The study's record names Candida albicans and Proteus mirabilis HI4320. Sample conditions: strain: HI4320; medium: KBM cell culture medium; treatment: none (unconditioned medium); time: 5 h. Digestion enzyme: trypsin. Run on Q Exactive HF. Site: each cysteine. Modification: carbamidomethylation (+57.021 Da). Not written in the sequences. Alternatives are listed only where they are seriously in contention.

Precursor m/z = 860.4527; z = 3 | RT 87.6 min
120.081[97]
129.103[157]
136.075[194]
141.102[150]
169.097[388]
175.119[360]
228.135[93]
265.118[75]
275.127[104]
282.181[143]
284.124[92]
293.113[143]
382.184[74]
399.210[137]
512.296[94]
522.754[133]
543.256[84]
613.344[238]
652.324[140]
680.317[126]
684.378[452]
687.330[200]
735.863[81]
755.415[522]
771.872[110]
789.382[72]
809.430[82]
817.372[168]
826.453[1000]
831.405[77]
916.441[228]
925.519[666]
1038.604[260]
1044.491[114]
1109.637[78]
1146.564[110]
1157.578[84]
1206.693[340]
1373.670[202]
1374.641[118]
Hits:
1. YELHHHVQITDPAIVAAATLSHR, 0.99
PTMs: none | Share of listed intensity explained: 92% | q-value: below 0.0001
Labelled peaks:
m/z 136.08: immonium Y
m/z 141.10: int(PA-CO)
m/z 169.10: int(PA)
m/z 175.12: y1
m/z 228.14: int(VQ)
m/z 265.12: a2
m/z 275.13: int(HH)
m/z 282.18: int(PAI)
m/z 284.12: int(DPA)
m/z 293.11: b2
m/z 382.18: y3-NH3
m/z 399.21: y3
m/z 512.30: y4
m/z 522.75: b8²⁺
m/z 543.26: b4
m/z 613.34: y5
m/z 652.32: a5
m/z 680.32: b5
m/z 684.38: y6
m/z 687.33: b11²⁺
m/z 735.86: b12²⁺
m/z 755.42: y7
m/z 789.38: a6
m/z 809.43: y8-NH3
m/z 817.37: b6
m/z 826.45: y8
m/z 916.44: b7
m/z 925.52: y9
m/z 1038.60: y10
m/z 1044.49: b8
m/z 1109.64: y11
m/z 1157.58: b9
m/z 1206.69: y12
m/z 1373.67: b11